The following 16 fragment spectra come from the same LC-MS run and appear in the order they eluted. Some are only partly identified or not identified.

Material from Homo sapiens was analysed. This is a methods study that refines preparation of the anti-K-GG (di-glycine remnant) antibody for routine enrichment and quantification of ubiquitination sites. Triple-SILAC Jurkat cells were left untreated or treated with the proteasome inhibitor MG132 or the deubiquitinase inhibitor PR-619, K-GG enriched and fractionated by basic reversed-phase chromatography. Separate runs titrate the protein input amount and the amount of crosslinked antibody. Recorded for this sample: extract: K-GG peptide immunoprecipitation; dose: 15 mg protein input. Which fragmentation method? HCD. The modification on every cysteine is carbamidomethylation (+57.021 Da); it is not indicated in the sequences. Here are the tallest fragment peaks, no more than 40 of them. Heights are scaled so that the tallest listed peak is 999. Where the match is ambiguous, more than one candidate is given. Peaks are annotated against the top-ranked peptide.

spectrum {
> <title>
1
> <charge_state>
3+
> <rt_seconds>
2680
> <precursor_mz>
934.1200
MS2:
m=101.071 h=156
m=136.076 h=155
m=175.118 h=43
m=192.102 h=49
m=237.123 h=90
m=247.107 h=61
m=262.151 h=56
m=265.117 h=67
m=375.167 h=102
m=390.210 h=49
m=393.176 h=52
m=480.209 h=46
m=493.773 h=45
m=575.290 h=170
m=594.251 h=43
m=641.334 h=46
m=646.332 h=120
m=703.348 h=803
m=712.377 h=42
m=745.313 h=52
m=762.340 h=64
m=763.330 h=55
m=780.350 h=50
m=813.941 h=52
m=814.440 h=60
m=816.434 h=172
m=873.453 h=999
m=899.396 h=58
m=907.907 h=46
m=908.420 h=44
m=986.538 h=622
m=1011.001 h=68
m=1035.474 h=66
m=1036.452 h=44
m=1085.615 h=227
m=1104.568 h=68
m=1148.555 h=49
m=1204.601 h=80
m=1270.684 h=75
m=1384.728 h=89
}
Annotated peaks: 816.434 y8, 986.538 y10, 493.773 y10^2, 813.941 y16^2, 1011.001 y19^2, 1204.601 y23^2, 265.117 b2, 393.176 b3, 480.209 b4, 594.251 b5, 780.350 b7, 247.107 b2-H2O, 375.167 b3-H2O, 762.340 b7-H2O, 763.330 b7-NH3, 899.396 b16-NH3^2, 237.123 a2, 101.071 Q immonium, 136.076 Y immonium, 814.440 y16^2 M+1
Peptide: YTQSNSVCYAKN[Deamidated]GQVIGIGAGQQSRI
Probability: 0.65
Competing matches: YTQSNSVCYAKNGQ[Deamidated]VIGIGAGQQSRI (0.20)
The fragments leave the site open.
Taxon: Homo sapiens

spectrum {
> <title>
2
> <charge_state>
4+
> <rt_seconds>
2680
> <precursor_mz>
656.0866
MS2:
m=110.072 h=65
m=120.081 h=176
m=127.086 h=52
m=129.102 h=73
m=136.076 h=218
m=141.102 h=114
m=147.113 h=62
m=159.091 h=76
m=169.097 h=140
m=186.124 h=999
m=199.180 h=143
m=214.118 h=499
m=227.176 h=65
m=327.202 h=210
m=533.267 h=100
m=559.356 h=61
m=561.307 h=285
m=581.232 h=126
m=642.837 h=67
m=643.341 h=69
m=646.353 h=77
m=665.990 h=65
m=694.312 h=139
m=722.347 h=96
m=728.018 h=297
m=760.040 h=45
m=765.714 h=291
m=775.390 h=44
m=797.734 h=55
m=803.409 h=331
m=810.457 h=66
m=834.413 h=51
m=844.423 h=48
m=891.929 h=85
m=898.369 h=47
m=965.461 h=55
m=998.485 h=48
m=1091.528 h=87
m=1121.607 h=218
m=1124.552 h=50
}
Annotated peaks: 1121.607 y10, 561.307 y10^2, 642.837 y11^2, 844.423 y15^2, 998.485 y18^2, 665.990 y18^3, 1091.528 y19^2, 728.018 y19^3, 765.714 y20^3, 803.409 y21^3, 214.118 b2, 327.202 b3, 186.124 a2, 110.072 H immonium, 136.076 Y immonium, 159.091 W immonium, 643.341 y11^2 M+1
Peptide: NVIIWGNHSSTQYPDVN[Deamidated]HAKVKL
Probability: 0.60
Competing matches: none of these (0.40)

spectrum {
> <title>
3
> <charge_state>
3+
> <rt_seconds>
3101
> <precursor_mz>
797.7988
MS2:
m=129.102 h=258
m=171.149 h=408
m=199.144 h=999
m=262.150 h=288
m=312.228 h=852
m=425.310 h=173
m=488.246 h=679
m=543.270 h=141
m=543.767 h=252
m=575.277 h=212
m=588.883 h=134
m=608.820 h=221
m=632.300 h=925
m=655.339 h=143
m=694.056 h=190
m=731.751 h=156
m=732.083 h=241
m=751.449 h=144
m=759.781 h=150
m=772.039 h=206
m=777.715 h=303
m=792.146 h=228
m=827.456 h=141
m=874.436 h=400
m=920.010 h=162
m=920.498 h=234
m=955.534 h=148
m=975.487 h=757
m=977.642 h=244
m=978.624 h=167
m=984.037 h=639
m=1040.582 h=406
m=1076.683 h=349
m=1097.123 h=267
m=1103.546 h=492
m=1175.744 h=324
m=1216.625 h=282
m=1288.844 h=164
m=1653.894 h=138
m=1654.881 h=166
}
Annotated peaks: 1103.546 y10, 1216.625 y11, 608.820 y11^2, 1653.894 y16, 827.456 y16^2, 920.010 y18^2, 955.534 y19^2, 984.037 y20^2, 1040.582 y21^2, 694.056 y21^3, 1097.123 y22^2, 731.751 y22^3, 199.144 b2, 312.228 b3, 425.310 b4, 1076.683 b12, 1175.744 b13, 1288.844 b14, 543.270 y10-H2O^2, 543.767 y10-NH3^2, 751.449 b16-NH3^2, 171.149 a2, 732.083 y22^3 M+1
Peptide: VVIIGAGKPAAVVLQ[Deamidated]TKGSPESRL
Probability: 0.90
Monoisotopic mass: 2390.3897 Da
Mass error: -6.3 ppm
Intensity explained: 57%
Taxon: Homo sapiens

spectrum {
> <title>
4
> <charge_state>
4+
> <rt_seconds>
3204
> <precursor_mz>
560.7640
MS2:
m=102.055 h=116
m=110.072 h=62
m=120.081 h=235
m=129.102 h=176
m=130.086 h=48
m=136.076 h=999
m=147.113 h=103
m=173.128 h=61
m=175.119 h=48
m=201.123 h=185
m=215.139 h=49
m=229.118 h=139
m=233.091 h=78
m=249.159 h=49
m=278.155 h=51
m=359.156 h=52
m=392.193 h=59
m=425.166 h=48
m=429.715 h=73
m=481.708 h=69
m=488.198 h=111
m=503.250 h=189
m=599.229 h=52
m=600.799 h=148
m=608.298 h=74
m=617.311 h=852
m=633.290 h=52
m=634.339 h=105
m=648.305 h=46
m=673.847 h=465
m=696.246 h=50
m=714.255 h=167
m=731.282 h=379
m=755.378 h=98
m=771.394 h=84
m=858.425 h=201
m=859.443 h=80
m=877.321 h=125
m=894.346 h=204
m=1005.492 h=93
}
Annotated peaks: 617.311 y10^2, 359.156 b3, 488.198 b4, 731.282 b6, 894.346 b7, 599.229 b5-H2O, 714.255 b6-NH3, 877.321 b7-NH3, 201.123 int(LD-CO), 229.118 int(LD), 102.055 E immonium, 110.072 H immonium, 120.081 F immonium, 136.076 Y immonium
Peptide: KDDEENYLDLFSHKN[Deamidated]MKL
Probability: 0.90
Monoisotopic mass: 2239.0467 Da
Mass error: -8.8 ppm
Intensity explained: 59%
Taxon: Homo sapiens

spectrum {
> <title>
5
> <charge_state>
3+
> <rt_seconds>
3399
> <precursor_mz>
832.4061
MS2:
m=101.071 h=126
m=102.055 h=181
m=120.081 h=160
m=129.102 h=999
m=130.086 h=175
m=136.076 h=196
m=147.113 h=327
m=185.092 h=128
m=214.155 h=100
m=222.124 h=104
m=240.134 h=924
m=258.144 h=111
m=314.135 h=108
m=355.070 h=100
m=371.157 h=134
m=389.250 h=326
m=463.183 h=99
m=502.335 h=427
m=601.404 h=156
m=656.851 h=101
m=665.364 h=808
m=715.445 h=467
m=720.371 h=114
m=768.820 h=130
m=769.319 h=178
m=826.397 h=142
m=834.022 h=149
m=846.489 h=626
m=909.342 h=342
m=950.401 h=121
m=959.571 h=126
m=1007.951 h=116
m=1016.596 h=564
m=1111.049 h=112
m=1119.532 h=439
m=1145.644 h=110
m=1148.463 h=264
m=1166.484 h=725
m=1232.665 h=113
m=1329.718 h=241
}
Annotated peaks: 846.489 y7, 959.571 y8, 1016.596 y9, 1145.644 y10, 1232.665 y11, 1329.718 y12, 665.364 y12^2, 1119.532 y20^2, 258.144 b2, 950.401 b8, 1166.484 b10, 768.820 b14^2, 656.851 y12-NH3^2, 1111.049 y20-NH3^2, 240.134 b2-H2O, 1148.463 b10-H2O, 102.055 a1, 826.397 prec-H2O^3, 185.092 int(PS), 136.076 Y immonium, 769.319 b14^2 M+1
Peptide: EKPSYDTETDPSEGLMN[Deamidated]VLKKI
Probability: 0.60
Competing matches: none of these (0.40)

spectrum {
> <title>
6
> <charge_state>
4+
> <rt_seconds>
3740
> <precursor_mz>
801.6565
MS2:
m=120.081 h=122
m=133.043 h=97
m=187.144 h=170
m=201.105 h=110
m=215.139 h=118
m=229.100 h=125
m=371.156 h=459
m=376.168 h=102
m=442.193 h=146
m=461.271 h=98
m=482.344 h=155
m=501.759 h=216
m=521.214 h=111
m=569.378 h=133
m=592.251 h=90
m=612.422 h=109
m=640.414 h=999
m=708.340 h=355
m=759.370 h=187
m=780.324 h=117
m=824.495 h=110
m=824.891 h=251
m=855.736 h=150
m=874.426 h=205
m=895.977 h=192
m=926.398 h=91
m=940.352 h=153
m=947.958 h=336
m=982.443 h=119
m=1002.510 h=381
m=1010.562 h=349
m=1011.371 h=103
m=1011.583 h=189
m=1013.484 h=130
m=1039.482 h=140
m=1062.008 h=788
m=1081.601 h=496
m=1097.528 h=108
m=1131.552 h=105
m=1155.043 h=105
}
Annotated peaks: 187.144 y3^2, 759.370 y13^2, 824.891 y14^2, 874.426 y15^2, 947.958 y16^2, 1013.484 y17^2, 1062.008 y18^2, 708.340 y18^3, 1097.528 y19^2, 1155.043 y20^2, 482.344 b4, 569.378 b5, 640.414 b6, 824.495 b8, 1010.562 b10, 1081.601 b11, 120.081 b2-NH3^2, 201.105 int(PM-CO), 229.100 int(PM), 371.156 int(PSAD), 376.168 int(PMF), 442.193 int(PSADA)
Peptide: RVIISAPSADAPMFVMGVN[Deamidated]HEKYDNSLKI
Probability: 0.45
Competing matches: RVIISAPSADAPMFVMGVNHEKYDN[Deamidated]SLKI (0.40)
The fragments leave the site open.
Taxon: Homo sapiens

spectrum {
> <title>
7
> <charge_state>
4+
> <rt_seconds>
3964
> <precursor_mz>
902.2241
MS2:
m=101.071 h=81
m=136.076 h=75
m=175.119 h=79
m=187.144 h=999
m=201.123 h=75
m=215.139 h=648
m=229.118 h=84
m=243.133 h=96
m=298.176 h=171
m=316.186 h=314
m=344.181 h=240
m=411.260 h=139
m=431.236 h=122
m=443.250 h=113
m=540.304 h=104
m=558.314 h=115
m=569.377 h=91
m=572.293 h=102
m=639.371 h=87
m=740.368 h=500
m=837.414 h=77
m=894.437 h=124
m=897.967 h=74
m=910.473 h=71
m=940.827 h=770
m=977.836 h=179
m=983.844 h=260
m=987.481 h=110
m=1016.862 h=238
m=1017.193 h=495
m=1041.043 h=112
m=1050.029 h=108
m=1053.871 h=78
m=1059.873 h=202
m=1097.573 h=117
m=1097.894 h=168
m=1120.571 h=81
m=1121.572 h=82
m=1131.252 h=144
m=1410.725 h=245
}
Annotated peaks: 1410.725 y25^2, 940.827 y25^3, 983.844 y26^3, 1016.862 y27^3, 1059.873 y28^3, 1097.573 y29^3, 1131.252 y30^3, 215.139 b2, 316.186 b3, 558.314 b5, 837.414 y7-NH3, 910.473 y16-NH3^2, 298.176 b3-H2O, 411.260 b4-H2O, 540.304 b5-H2O, 639.371 b6-H2O, 187.144 a2, 897.967 prec-NH3^4, 201.123 int(EV-CO), 229.118 int(EV), 243.133 int(LE), 344.181 int(TLE), 443.250 int(TLEV), 101.071 Q immonium, 1017.193 y27^3 M+1
Peptide: TITLEVEPSDTIENVKAKIQDKEGIPPDQ[Deamidated]QRL
Probability: 0.20
Competing matches: TITLEVEPSDTIENVKAKIQDKEGIPPDQQ[Deamidated]RL (0.20); TITLEVEPSDTIEN[Deamidated]VKAKIQDKEGIPPDQQRL (0.10); TITLEVEPSDTIENVKAKIQ[Deamidated]DKEGIPPDQQRL (0.05); none of these (0.45)
The fragments leave the site open.

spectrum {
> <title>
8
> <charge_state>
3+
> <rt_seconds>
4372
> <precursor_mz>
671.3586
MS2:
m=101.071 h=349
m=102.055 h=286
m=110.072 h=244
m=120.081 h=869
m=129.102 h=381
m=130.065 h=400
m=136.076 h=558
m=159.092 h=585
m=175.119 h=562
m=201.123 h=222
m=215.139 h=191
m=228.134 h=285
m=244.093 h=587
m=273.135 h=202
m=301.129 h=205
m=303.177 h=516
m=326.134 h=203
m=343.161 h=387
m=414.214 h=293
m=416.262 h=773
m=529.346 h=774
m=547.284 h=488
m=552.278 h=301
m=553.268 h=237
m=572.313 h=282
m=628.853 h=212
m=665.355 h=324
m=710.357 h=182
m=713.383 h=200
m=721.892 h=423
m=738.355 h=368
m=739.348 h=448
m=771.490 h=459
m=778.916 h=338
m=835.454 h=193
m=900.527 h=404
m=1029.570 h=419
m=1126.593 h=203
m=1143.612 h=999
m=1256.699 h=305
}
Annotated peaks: 771.490 y6, 900.527 y7, 1029.570 y8, 1143.612 y9, 572.313 y9^2, 1256.699 y10, 628.853 y10^2, 721.892 y11^2, 778.916 y12^2, 835.454 y13^2, 244.093 b2, 1126.593 y9-NH3, 713.383 y11-NH3^2, 326.134 b3-NH3, 101.071 a1, 665.355 prec-H2O^3, 159.092 W immonium
Peptide: QDVLNWLNEEKIIQ[Deamidated]RL
Probability: 0.85
Competing matches: QDVLNWLN[Deamidated]EEKIIQRL (0.05)
The fragments leave the site open.
Monoisotopic mass: 2011.0738 Da
Mass error: -9.9 ppm
Intensity explained: 41%
Taxon: Homo sapiens

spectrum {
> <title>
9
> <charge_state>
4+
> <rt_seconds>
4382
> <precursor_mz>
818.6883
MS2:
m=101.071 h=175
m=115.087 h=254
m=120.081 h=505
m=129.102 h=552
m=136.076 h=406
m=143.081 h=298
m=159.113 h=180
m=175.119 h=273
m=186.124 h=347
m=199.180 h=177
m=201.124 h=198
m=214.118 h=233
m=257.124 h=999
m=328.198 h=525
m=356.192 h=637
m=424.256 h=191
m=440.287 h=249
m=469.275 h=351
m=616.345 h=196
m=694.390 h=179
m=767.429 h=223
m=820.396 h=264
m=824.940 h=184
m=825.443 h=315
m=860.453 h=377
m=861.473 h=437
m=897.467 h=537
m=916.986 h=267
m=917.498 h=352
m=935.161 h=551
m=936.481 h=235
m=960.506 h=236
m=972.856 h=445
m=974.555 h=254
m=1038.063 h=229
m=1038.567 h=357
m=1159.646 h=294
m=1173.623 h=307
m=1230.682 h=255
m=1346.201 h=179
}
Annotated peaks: 1038.063 y19^2, 1173.623 y22^2, 825.443 y23^3, 897.467 y25^3, 935.161 y26^3, 972.856 y27^3, 143.081 b2, 257.124 b3, 356.192 b4, 469.275 b5, 115.087 a2, 328.198 a4, 186.124 int(NV-CO), 201.124 int(LS), 214.118 int(NV), 440.287 int(NVLL), 101.071 Q immonium, 120.081 F immonium, 1038.567 y19^2 M+1
Peptide: AANVLLSEQGDVKLADFGVAGQLTDTQIKRN
Probability: 0.90
Monoisotopic mass: 3270.7208 Da
Mass error: +1.0 ppm
Intensity explained: 57%

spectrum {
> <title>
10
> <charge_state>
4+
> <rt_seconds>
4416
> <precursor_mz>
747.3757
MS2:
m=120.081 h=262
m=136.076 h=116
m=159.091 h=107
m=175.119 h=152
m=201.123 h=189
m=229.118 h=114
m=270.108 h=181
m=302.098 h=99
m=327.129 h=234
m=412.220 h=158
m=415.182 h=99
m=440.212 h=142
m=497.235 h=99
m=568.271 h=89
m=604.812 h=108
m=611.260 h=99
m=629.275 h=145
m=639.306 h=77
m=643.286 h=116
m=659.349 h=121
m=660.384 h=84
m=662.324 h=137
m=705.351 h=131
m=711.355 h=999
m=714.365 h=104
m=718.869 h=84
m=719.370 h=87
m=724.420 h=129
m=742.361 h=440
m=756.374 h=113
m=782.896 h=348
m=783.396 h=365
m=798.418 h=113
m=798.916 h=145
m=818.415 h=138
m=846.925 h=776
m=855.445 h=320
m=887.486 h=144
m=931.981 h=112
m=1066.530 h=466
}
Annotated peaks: 724.420 y6, 887.486 y7, 604.812 y10^2, 662.324 y11^2, 718.869 y12^2, 782.896 y14^2, 818.415 y15^2, 846.925 y16^2, 931.981 y18^2, 1066.530 y21^2, 711.355 y21^3, 229.118 b2, 629.275 b6, 742.361 b7, 855.445 b8, 201.123 a2, 714.365 a7, 270.108 int(PGD), 302.098 int(DEG), 327.129 int(PGDG), 415.182 int(DEGL), 440.212 int(PGDGL), 497.235 int(PGDGLG), 120.081 F immonium, 136.076 Y immonium, 719.370 y12^2 M+1, 783.396 y14^2 M+1
Peptide: EVVDEGLIPGDGLGAAGLDSSFYGHLKRN
Probability: 0.90
Monoisotopic mass: 2985.4832 Da
Mass error: -3.2 ppm
Intensity explained: 81%
Taxon: Homo sapiens

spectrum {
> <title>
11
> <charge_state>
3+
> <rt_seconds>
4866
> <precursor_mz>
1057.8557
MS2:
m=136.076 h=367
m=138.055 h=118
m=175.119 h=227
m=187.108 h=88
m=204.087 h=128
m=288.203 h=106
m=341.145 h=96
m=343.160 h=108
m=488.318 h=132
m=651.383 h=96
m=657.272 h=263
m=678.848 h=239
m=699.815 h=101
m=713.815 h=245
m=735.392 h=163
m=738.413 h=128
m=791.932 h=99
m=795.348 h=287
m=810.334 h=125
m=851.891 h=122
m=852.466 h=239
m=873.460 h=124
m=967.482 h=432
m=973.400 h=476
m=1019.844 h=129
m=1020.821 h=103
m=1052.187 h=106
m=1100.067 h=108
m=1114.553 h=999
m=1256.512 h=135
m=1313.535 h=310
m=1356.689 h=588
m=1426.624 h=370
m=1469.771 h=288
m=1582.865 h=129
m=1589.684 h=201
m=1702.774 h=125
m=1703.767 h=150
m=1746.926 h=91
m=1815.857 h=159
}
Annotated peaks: 852.466 y7, 1356.689 y11, 678.848 y11^2, 1469.771 y12, 735.392 y12^2, 1582.865 y13, 791.932 y13^2, 873.460 y14^2, 1100.067 y19^2, 343.160 b3, 810.334 b8, 973.400 b9, 1256.512 b12, 1313.535 b13, 657.272 b13^2, 1426.624 b14, 713.815 b14^2, 1589.684 b15, 795.348 b15^2, 1702.774 b16, 851.891 b16^2, 1815.857 b17, 187.108 a2, 1052.187 prec-NH3^3, 341.145 int(PGEG), 136.076 Y immonium, 1703.767 b16 M+1
Peptide: DVQAGSHDYPGEGIYLLKFDNSYSLLRN
Probability: 0.90
Monoisotopic mass: 3170.5309 Da
Mass error: +4.5 ppm
Intensity explained: 67%
Taxon: Homo sapiens

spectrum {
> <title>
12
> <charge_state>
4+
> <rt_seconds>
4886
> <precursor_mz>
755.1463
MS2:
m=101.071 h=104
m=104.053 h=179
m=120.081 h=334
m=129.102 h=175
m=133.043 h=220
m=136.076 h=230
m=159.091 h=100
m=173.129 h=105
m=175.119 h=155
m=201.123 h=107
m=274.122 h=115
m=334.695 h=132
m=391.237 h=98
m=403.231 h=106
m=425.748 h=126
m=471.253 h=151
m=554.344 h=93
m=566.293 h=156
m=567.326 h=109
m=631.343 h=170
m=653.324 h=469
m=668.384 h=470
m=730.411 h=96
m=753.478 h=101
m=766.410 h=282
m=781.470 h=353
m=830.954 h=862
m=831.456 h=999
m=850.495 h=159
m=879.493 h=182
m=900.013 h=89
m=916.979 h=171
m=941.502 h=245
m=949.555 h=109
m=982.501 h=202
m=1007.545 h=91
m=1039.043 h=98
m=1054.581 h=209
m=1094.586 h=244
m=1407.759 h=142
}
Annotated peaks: 403.231 y3, 766.410 y6, 879.493 y7, 1407.759 y12, 830.954 y15^2, 916.979 y17^2, 982.501 y18^2, 1039.043 y19^2, 554.344 b5, 668.384 b6, 334.695 b6^2, 781.470 b7, 391.237 b7^2, 941.502 b8, 471.253 b8^2, 1054.581 b9, 753.478 a7, 173.129 int(LS-CO), 201.123 int(LS), 274.122 int(IC), 104.053 M immonium, 133.043 C(cam) immonium, 136.076 Y immonium, 831.456 y15^2 M+1
Peptide: IRGNINICLMGDPGVAKSQ[Deamidated]LLSYIDRL
Probability: 0.90
Monoisotopic mass: 3016.5838 Da
Mass error: -9.2 ppm
Intensity explained: 69%
Taxon: Homo sapiens

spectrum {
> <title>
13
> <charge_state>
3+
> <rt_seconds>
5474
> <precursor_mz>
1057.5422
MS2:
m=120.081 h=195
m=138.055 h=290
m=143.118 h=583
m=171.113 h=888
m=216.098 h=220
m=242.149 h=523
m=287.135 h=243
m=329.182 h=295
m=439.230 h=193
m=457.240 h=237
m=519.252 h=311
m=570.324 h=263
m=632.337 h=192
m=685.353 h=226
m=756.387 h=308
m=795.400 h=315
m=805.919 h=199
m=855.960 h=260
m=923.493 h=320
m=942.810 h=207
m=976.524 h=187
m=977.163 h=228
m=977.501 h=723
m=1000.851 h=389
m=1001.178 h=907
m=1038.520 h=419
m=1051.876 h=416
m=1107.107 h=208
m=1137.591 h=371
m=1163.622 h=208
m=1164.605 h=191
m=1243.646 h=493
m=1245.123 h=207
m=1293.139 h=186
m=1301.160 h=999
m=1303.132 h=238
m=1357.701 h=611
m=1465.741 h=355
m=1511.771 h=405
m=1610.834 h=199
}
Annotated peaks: 632.337 y6, 1163.622 y21^2, 1243.646 y22^2, 1301.160 y23^2, 1357.701 y24^2, 977.163 y26^3, 1000.851 y27^3, 171.113 b2, 242.149 b3, 329.182 b4, 457.240 b5, 570.324 b6, 685.353 b7, 439.230 b5-H2O, 1511.771 b28-NH3^2, 143.118 a2, 1051.876 prec-NH3^3, 216.098 int(SQ), 287.135 int(ASQ), 120.081 F immonium, 977.501 y26^3 M+1, 1001.178 y27^3 M+1
Peptide: AVASQLDCN[Deamidated]FLKVVSSSIVDKYIGESARL
Probability: 0.90
Monoisotopic mass: 3169.6329 Da
Mass error: -8.9 ppm
Intensity explained: 66%
Taxon: Homo sapiens

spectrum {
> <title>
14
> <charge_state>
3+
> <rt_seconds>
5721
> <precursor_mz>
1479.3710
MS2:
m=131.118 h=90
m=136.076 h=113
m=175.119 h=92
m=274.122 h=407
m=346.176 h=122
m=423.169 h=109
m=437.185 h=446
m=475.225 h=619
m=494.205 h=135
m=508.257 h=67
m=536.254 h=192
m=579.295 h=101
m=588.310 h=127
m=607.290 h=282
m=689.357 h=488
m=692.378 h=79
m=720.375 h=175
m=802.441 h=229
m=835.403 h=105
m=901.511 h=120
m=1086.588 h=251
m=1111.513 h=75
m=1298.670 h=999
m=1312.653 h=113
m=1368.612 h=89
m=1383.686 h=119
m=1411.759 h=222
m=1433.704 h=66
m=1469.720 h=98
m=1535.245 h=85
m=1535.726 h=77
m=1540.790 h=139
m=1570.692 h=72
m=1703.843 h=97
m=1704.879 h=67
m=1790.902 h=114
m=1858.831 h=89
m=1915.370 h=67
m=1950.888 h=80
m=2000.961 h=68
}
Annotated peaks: 175.119 y1, 475.225 y4, 588.310 y5, 689.357 y6, 802.441 y7, 901.511 y8, 1086.588 y10, 1298.670 y12, 1411.759 y13, 1540.790 y14, 1703.843 y15, 1790.902 y16, 2000.961 b37-H2O^2, 274.122 int(LC), 423.169 int(CYV), 437.185 int(LCY), 494.205 int(CYVA), 536.254 int(LCYV), 136.076 Y immonium
Peptide: KLCYVALDFENEMATAASSSSLEKSYELPDGQVITIGNER
Probability: 0.90
Monoisotopic mass: 4435.1199 Da
Mass error: -6.5 ppm
Intensity explained: 70%

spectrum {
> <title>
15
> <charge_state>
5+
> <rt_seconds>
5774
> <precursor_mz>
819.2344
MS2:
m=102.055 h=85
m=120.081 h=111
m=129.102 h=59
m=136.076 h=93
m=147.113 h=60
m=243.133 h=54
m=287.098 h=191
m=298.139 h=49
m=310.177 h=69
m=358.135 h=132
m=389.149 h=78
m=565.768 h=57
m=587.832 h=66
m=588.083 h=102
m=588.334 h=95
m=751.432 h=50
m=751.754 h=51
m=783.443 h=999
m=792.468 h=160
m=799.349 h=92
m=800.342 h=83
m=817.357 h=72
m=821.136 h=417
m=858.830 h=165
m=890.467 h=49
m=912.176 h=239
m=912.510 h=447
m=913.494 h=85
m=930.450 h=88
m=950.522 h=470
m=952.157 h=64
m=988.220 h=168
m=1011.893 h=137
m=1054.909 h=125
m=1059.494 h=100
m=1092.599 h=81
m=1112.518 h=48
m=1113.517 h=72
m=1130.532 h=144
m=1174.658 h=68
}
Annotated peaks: 792.468 y13^2, 1174.658 y20^2, 783.443 y20^3, 821.136 y21^3, 858.830 y22^3, 912.176 y23^3, 950.522 y24^3, 988.220 y25^3, 1011.893 y26^3, 1054.909 y27^3, 1092.599 y28^3, 287.098 b3, 358.135 b4, 817.357 b9, 930.450 b10, 1059.494 b11, 1130.532 b12, 310.177 y5-H2O^2, 799.349 b9-H2O, 800.342 b9-NH3, 1112.518 b12-H2O, 1113.517 b12-NH3, 243.133 int(LE), 389.149 int(LDC), 102.055 E immonium, 136.076 Y immonium, 912.510 y23^3 M+1
Peptide: DGNASGTTLLEALDCILPPTRPTDKPLRLPLQ[Deamidated]DVYKI
Probability: 0.85
Competing matches: none of these (0.15)
Monoisotopic mass: 4091.1613 Da
Mass error: -6.3 ppm
Intensity explained: 84%

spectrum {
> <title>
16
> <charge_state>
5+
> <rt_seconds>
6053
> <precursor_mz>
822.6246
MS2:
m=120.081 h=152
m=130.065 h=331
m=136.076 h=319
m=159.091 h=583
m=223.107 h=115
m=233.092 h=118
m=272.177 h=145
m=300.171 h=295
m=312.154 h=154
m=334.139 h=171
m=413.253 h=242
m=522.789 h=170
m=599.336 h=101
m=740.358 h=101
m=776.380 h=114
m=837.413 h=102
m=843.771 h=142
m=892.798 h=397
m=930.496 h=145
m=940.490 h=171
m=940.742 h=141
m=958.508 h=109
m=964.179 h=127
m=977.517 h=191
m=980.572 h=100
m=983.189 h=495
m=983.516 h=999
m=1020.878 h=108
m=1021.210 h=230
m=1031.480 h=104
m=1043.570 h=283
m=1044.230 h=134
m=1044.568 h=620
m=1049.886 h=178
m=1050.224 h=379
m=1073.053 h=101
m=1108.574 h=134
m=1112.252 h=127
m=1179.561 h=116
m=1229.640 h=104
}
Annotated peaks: 958.508 y16^2, 1073.053 y18^2, 1108.574 y19^2, 1229.640 y21^2, 843.771 y22^3, 892.798 y23^3, 930.496 y24^3, 964.179 y25^3, 983.189 y26^3, 1020.878 y27^3, 1049.886 y28^3, 776.380 b7, 837.413 y14-NH3^2, 233.092 b2-H2O, 334.139 b3-H2O, 1031.480 b9-H2O, 223.107 a2, 300.171 int(IW), 312.154 int(PVD), 120.081 F immonium, 136.076 Y immonium, 159.091 W immonium, 983.516 y26^3 M+1, 1021.210 y27^3 M+1, 1050.224 y28^3 M+1
Peptide: YSTPVDIWSIGTIFAELATKKPLFHGDSEIDQ[Deamidated]LFRI
Probability: 0.90
Monoisotopic mass: 4108.1197 Da
Mass error: -8.1 ppm
Intensity explained: 66%
Taxon: Homo sapiens